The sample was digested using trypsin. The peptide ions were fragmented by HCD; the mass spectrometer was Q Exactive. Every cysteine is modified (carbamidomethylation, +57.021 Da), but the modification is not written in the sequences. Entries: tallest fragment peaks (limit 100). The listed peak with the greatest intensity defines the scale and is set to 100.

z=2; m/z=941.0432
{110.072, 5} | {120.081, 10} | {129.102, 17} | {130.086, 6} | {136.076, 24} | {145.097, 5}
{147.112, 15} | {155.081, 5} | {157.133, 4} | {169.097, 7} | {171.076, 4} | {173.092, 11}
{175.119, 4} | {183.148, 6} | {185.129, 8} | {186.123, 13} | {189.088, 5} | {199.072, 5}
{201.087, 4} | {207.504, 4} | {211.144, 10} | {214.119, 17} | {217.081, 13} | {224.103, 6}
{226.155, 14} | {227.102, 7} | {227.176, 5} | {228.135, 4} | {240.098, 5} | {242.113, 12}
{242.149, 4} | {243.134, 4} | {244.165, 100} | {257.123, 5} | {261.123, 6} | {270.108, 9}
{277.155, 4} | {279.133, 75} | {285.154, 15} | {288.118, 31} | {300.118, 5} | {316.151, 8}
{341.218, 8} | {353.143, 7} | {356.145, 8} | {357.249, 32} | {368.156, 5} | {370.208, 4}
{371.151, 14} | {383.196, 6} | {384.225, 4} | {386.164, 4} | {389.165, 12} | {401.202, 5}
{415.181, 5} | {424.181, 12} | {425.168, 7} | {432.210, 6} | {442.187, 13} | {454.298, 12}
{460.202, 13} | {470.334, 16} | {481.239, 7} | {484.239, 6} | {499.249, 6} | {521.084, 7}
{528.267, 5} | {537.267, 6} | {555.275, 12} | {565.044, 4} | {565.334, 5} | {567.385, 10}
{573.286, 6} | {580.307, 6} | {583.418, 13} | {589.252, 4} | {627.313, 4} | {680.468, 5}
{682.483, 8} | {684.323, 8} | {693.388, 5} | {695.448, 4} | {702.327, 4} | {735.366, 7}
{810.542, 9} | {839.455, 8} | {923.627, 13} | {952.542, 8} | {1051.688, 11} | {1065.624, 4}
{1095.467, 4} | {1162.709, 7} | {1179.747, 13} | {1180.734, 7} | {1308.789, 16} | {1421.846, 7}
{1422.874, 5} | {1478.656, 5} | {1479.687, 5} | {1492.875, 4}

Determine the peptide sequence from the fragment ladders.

The precursor is at m/z 941.0432, its charge is 2+, and its neutral mass is 1880.072 Da.

Starting from water plus a proton (19.018), the y series reads from the C-terminus:
y1 147.112: +128.094 = K
y2 244.165: +97.053 = P
y3 357.249: +113.084 = L/I
y4 470.334: +113.085 = L/I
y5 583.418: +113.084 = L/I
y6 682.483: +99.065 = V
y7 810.542: +128.059 = Q
y8 923.627: +113.085 = L/I
y9 1051.688: +128.061 = Q
y10 1179.747: +128.059 = Q
y11 1308.789: +129.042 = E
MH+ minus the last y ion: 572.29 = a gap (residues unknown)

With a proton (1.007) as the starting point, the b ladder from the N-terminus reads:
b2 173.092: +172.085 = a gap that fits A + T (order open)
b4 389.165: +216.073 = a gap that fits D + T, or E + S (order open)
b5 460.202: +71.037 = A
b6 573.286: +113.084 = L/I
b7 702.327: +129.041 = E

Partial sequence: [172.085][216.073]ALEQQLQVLLLPK. Leu and Ile weigh the same, so both are written L.

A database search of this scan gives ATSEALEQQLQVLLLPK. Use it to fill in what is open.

172.085 = AT (calculated 172.085)
216.073 = SE (calculated 216.075)
The whole peptide comes to 1880.062 Da, against 1880.072 measured.

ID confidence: near certain, 99%
Interpreted peaks: 129.102 y1-H2O; 130.086 y1-NH3; 145.097 a2; 147.112 y1; 155.081 b2-H2O; 173.092 b2; 226.155 y2-H2O; 242.113 b3-H2O; 244.165 y2; 270.108 internal SEA-H2O; 288.118 internal SEA; 341.218 internal LQV; 357.249 y3; 368.156 internal EQQ-H2O; 370.208 internal QQL; 371.151 b4-H2O; 386.164 internal EQQ; 389.165 b4; 401.202 internal SEAL; 432.210 a5; 442.187 b5-H2O; 454.298 internal LQVL; 460.202 b5; 470.334 y4; 499.249 internal LEQQ; 555.275 b6-H2O; 573.286 b6; 583.418 y5; 682.483 y6; 684.323 b7-H2O; 702.327 b7; 810.542 y7; 923.627 y8; 1051.688 y9; 1162.709 y10-NH3; 1179.747 y10; 1308.789 y11